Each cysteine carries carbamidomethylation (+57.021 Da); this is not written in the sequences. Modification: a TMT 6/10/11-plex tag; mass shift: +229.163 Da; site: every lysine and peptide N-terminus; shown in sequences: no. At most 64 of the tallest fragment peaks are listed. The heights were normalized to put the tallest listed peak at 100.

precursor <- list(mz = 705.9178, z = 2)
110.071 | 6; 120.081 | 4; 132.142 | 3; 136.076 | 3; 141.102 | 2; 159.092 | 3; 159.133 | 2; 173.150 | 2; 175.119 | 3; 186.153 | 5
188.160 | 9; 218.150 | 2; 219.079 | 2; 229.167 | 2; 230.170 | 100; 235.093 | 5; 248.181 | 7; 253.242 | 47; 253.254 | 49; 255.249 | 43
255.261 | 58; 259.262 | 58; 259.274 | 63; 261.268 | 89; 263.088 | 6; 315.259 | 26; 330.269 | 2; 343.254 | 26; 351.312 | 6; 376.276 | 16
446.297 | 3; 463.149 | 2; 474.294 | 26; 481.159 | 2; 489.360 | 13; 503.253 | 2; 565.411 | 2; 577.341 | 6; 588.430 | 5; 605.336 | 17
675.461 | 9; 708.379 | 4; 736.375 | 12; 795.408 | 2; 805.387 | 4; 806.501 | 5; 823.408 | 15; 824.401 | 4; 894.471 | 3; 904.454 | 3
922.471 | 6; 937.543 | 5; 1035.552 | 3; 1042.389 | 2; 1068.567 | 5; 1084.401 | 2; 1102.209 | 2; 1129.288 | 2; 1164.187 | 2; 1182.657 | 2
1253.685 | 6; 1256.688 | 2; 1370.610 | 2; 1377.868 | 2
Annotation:
- 376.276: y1 +K
- 489.360: y2 +L
- 588.430: y3 +V
- 675.461: y4 +S
- 806.501: y5 +M
- 937.543: y6 +M
- 343.254: b1 +I
- 474.294: b2 +M
- 605.336: b3 +M
- 736.375: b4 +M
- 823.408: b5 +S
- 922.471: b6 +V
- 1035.552: b7 +L
- 315.259: a1
- 446.297: a2
- 577.341: a3
- 708.379: a4
- 795.408: a5
- 481.159: int MMMS
- 230.170: cleaved tag
ID: IMMMSVLK
Match confidence: 0.99
Runners-up: n/a
PTMs: only the fixed ones
Chemical formula: C57[13C]8H117N11[15N]2O14S3
Calculated monoisotopic mass: 1409.8214 Da
Precursor error: -0.3 ppm
Bonds covered: 7 of 7
Protein match: UDP-glucose:glycoprotein glucosyltransferase (MGAL_10B055210, A0A8B6CDP2)

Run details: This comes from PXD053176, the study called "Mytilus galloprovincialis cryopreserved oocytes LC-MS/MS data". The sample originates from Mytilus galloprovincialis. Sample conditions: material: oocytes; multiplexed conditions: seawater control, DMSO 1.5 M, ethylene glycol 1.5 M, each cryoprotectant with flash freezing or monitored slow freezing; fraction: 8. Protease used: trypsin. Recorded on LTQ Orbitrap Elite.